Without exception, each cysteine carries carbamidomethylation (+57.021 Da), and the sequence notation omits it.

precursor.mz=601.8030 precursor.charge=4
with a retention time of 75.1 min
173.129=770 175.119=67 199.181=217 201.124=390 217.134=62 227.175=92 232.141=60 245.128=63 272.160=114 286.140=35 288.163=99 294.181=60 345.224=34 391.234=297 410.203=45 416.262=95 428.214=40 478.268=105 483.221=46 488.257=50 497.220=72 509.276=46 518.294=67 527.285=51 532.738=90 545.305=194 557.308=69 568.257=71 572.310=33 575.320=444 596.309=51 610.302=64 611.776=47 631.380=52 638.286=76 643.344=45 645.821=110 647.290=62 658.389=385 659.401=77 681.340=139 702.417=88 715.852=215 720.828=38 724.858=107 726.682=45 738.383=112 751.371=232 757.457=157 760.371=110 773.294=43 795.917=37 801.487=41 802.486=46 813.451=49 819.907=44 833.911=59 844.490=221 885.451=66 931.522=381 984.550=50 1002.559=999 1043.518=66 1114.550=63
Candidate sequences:
1) LLFAEHHFSHAASAFYPSPFK [secure]
Formula: C117H158N28O28
Calculated mass: 2403.1800 Da
Error: +1.2 ppm
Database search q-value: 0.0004
Order not fixed by the main ion series: F3-H10, F20-K21
Ions assigned:
173.129=770[?] 175.119=67[?] 199.181=217[a2+] 201.124=390[?] 217.134=62[?] 227.175=92[b2+] 232.141=60[?] 245.128=63[?] 272.160=114[?] 286.140=35[?] 288.163=99[y5++] 294.181=60[y2+] 345.224=34[?] 391.234=297[y3+] 410.203=45[?] 416.262=95[?] 428.214=40[?] 478.268=105[y4+] 483.221=46[?] 488.257=50[?] 497.220=72[?] 509.276=46[?] 518.294=67[?] 527.285=51[?] 532.738=90[?] 545.305=194[?] 557.308=69[y5-H2O+] 568.257=71[?] 572.310=33[?] 575.320=444[y5+] 596.309=51[?] 610.302=64[b10++] 611.776=47[?] 631.380=52[?] 638.286=76[?] 643.344=45[?] 645.821=110[b11++] 647.290=62[?] 658.389=385[?] 659.401=77[?] 681.340=139[b12++] 702.417=88[?] 715.852=215[b13-H2O++] 720.828=38[?] 724.858=107[b13++] 726.682=45[y19+++] 738.383=112[y6+] 751.371=232[b14-H2O++] 757.457=157[?] 760.371=110[b14++] 773.294=43[?] 795.917=37[?] 801.487=41[?] 802.486=46[?] 813.451=49[?] 819.907=44[?] 833.911=59[b15++] 844.490=221[?] 885.451=66[y7+] 931.522=381[?] 984.550=50[?] 1002.559=999[?] 1043.518=66[y9+] 1114.550=63[y10+]
Likely co-fragmented peptide: TVASSVIEAIGR/2 at m/z 601.84, with 175.119 is y1+ | 201.124 is b2+ | 232.141 is y2+ | 272.160 is b3+ | 345.224 is y3+ | 416.262 is y4+ | 545.305 is y5+ | 658.389 is y6+ | 757.457 is y7+ | 844.490 is y8+ | 931.522 is y9+ | 1002.559 is y10+

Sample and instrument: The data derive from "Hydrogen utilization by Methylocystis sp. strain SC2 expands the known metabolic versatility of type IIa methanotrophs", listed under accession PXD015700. In terms of species, the sample is from Methylocystis hydrogenophila. Recorded for this sample: strain: SC2; material: cells. Digest: trypsin. The instrument used was Q Exactive.